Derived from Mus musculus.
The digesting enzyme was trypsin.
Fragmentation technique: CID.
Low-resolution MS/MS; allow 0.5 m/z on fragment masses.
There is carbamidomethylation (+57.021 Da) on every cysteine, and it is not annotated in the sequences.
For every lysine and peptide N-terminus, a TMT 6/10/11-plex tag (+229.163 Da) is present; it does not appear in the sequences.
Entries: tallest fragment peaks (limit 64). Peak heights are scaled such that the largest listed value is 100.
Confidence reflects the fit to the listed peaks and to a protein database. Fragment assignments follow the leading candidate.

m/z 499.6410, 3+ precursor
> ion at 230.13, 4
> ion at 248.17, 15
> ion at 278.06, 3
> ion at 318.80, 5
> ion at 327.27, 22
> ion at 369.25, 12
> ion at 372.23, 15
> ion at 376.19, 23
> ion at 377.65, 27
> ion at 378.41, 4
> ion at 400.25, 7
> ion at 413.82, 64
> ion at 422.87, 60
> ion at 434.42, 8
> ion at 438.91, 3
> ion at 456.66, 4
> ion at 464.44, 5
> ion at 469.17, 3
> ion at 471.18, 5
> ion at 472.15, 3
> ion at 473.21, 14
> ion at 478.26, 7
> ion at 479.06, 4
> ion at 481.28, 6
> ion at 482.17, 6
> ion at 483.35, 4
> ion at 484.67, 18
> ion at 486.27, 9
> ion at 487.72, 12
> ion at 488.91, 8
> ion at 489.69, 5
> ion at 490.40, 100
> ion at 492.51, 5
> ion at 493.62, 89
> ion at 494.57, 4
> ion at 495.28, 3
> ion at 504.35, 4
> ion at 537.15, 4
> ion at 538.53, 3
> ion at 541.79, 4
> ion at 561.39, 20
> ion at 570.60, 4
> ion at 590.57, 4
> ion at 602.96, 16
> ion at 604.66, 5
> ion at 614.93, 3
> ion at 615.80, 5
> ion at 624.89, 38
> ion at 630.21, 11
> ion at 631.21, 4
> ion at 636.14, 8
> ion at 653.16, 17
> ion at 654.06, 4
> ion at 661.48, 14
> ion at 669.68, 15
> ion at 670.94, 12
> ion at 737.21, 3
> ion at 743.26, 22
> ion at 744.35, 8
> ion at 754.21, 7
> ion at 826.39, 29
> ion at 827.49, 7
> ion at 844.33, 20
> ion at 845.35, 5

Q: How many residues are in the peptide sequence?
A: Number of residues: 9.

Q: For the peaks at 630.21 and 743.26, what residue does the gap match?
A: The distance between the peaks is 113.05, which fits the residue mass of leucine or isoleucine (L/I), 113.08.

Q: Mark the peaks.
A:
376.19: y1
490.40: y2
653.16: y3
327.27: y3 2+
754.21: y4
377.65: y4 2+
434.42: y5 2+
630.21: b4
743.26: b5
372.23: b5 2+
844.33: b6
422.87: b6 2+
561.39: b8 2+
473.21: y2-NH3
826.39: b6-H2O
413.82: b6-H2O 2+
493.62: prec-H2O 3+
631.21: b4 M+1
654.06: y3 M+1
744.35: b5 M+1
827.49: b6-H2O M+1
845.35: b6 M+1

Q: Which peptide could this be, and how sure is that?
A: {"VTTVITYNK": "99%"}

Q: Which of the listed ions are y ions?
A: y1, y2, y3, y4 and y5.

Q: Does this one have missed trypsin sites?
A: Missed sites: 0.

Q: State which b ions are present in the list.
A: b4, b5, b6 and b8.

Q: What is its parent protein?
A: VPS10 domain-containing receptor SorCS2 (Sorcs2, Q9EPR5), residues 465 to 473.